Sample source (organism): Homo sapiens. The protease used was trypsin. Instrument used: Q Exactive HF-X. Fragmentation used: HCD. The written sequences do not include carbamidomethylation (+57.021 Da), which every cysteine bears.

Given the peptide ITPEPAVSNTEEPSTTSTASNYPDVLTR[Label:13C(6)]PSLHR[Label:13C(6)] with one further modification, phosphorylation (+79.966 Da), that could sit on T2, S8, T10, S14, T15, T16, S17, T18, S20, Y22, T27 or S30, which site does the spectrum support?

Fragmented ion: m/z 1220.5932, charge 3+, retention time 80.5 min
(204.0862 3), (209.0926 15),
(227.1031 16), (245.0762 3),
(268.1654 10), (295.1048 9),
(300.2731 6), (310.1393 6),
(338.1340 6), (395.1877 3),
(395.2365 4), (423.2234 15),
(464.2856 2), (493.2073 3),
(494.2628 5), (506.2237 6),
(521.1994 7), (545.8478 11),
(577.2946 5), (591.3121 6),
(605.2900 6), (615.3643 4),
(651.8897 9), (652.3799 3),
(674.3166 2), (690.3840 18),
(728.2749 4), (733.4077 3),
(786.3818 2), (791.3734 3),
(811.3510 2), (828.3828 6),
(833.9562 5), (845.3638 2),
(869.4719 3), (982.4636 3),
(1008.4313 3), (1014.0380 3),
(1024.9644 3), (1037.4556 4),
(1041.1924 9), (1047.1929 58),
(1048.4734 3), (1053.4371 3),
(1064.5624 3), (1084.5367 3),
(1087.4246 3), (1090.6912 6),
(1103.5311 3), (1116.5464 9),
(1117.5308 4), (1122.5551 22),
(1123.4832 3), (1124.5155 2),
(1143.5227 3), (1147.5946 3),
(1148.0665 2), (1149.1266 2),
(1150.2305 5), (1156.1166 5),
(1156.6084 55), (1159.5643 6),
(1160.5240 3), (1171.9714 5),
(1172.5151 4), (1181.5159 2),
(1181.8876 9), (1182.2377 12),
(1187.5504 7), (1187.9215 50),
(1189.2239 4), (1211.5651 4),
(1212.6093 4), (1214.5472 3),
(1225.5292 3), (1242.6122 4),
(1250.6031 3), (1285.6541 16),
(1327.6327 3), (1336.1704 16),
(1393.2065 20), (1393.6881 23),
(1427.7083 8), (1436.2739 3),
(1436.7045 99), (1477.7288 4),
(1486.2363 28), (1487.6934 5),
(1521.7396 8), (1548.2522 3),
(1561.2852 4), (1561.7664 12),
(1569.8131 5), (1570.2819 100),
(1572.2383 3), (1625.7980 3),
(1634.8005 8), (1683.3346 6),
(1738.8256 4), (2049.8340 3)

Result: site T2, IT[Phospho]PEPAVSNTEEPSTTSTASNYPDVLTR[Label:13C(6)]PSLHR[Label:13C(6)]. Evidence: y26^2 at 1436.7045, y27^2 at 1486.2363 and y29^2 at 1570.2819. Fits T2. Does not fit S8. y26^2 at 1436.7045, y27^2 at 1486.2363 and y29^2 at 1570.2819 will fit T2 but will not fit T10. y21^2 at 1156.6084, y26^2 at 1436.7045 and y29^2 at 1570.2819 can be matched with the modification on T2, but not with it on S14.

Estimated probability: 0.99
Assigned peaks: 209.0926 int. PE-18, 227.1031 int. PE, 268.1654 int. PAV, 295.1048 b2, 423.2234 b4-98, 493.2073 a4, 494.2628 int. PEPAV, 521.1994 b4, 545.8478 y9^2, 591.3121 b6-98, 615.3643 y5, 651.8897 y11^2, 690.3840 b7-98, 733.4077 y12^2, 833.9562 y14^2, 869.4719 y15^2, 1014.0380 y18^2, 1064.5624 y19^2, 1090.6912 y9, 1122.5551 y31^3, 1147.5946 y21-18^2, 1156.6084 y21^2, 1187.9215 precursor-98^3, 1212.6093 y22-17^2, 1250.6031 b12-98, 1285.6541 y23^2, 1327.6327 y24-17^2, 1336.1704 y24^2, 1393.2065 y25^2, 1427.7083 y26-18^2, 1436.7045 y26^2, 1477.7288 y27-17^2, 1486.2363 y27^2, 1521.7396 y28^2, 1561.2852 y29-18^2, 1561.7664 y29-17^2, 1570.2819 y29^2, 1625.7980 y30-18^2, 1634.8005 y30^2, 1683.3346 y31^2